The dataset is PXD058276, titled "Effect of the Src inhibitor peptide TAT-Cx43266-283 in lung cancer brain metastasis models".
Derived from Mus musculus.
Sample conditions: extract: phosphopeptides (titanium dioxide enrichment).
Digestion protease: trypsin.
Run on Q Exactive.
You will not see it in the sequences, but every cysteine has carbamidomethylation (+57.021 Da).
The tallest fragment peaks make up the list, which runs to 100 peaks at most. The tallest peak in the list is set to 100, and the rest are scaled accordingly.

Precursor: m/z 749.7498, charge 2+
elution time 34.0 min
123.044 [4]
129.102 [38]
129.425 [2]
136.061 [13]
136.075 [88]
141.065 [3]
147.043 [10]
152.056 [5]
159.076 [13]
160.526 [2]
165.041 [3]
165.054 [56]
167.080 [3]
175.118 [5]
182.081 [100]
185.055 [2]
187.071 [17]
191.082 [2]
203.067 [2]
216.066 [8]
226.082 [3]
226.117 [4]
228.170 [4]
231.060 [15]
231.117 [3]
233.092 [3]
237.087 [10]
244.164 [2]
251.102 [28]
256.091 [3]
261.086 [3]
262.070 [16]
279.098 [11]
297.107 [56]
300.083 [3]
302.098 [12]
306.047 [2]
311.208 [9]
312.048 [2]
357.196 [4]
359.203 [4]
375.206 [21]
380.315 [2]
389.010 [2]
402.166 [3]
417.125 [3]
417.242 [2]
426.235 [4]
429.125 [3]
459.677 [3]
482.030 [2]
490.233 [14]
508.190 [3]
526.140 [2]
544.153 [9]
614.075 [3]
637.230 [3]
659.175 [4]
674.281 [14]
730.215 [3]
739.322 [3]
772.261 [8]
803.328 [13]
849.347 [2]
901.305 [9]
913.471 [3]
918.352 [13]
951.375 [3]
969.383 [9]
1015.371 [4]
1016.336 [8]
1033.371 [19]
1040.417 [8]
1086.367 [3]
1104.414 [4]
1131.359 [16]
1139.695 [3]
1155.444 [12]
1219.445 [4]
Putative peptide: KVM[+15.9949]DS[+79.9663]DEDDADY (almost certain)
Elemental formula: C56H84N13O31PS
Explained intensity: 59%
Bond coverage: 9 of 11
Stretches of unproven order: K1-V2, S5-D6
Marked peaks:
y1 182.081
imm Y 136.075
y2 297.107
b3 375.206
b9-H3PO4 1033.371
int(DA) 187.071
b9 1131.359
int(DD) 231.060
b4 490.233
b6-H3PO4 674.281
b8-H3PO4 918.352
int(DA-CO) 159.076
b7-H3PO4 803.328
int(DDA) 302.098
y2-H2O 279.098
b7 901.305
b3-CH4SO 311.208
b6 772.261
b8 1016.336
b11-H3PO4 1219.445
b10-H3PO4 1104.414
b4-CH4SO 426.235
b2 228.170
b3-H2O 357.196
b8-H3PO4++ 459.677
b7-H3PO4++ 402.166
int(DDAD) 417.125
int(DD-CO) 203.067